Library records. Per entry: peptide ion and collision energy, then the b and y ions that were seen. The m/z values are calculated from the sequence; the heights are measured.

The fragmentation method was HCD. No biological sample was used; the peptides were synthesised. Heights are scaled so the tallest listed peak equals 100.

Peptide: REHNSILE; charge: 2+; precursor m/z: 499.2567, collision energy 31
BEGIN PEAKS
148.0604(17) = y1
261.1445(27) = y2
269.1300(21) = b4++
312.6461(100) = b5++
369.1881(13) = b6++
423.2099(8) = b3
537.2528(5) = b4
624.2849(38) = b5
737.3689(55) = b6
850.4530(8) = b7
END PEAKS

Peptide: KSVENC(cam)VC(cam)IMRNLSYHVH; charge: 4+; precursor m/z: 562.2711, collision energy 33
BEGIN PEAKS
156.0768(100) = y1
196.6057(2) = y3++
216.1343(2) = b2
255.1452(24) = y2
279.6477(8) = b5++
315.2027(6) = b3
359.6631(7) = b6++
392.2041(7) = y3
409.1973(1) = b7++
444.2453(10) = b4
477.2324(1) = y11+++
510.2552(1) = y12+++
513.2674(3) = y8++
555.2674(4) = y4
558.2882(12) = b5
578.7877(10) = y9++
635.3297(13) = y10++
642.2994(4) = y5
715.3450(40) = y11++
718.3188(18) = b6
746.3469(3) = b12++
764.8792(5) = y12++
817.3873(5) = b7
846.4049(2) = b14++
END PEAKS

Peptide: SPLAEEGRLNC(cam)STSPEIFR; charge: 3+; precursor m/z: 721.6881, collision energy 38
BEGIN PEAKS
175.1190(27) = y1
185.0921(46) = b2
298.1761(25) = b3
322.1874(8) = y2
331.1870(3) = y5++
369.2133(7) = b4
435.2714(18) = y3
498.2558(1) = b5
564.3140(4) = y4
661.3668(27) = y5
740.3723(3) = y12++
748.3988(15) = y6
768.8830(35) = y13++
833.4043(35) = y14++
849.4465(12) = y7
897.9256(41) = y15++
933.4442(100) = y16++
936.4785(15) = y8
989.9862(52) = y17++
994.9727(1) = b18++
1096.5092(10) = y9
1210.5521(10) = y10
1323.6361(7) = y11
END PEAKS